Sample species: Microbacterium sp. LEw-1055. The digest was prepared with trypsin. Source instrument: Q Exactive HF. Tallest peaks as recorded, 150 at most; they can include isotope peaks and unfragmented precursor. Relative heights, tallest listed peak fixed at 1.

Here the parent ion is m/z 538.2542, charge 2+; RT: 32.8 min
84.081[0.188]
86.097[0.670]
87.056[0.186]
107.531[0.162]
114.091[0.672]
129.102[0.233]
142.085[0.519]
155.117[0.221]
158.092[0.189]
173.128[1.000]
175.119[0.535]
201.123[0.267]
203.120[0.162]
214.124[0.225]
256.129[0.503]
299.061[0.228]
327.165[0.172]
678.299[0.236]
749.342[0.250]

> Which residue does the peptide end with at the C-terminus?
That is arginine (R).

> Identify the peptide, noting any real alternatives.
(ac)-VNAADETSAR, 99%

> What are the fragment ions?
immonium N	87.06
a1	114.09
b1	142.09
y1-17	158.09
y1	175.12
b2	256.13
b3	327.17
y6	678.30
y7	749.34

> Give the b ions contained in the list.
b1, b2 and b3.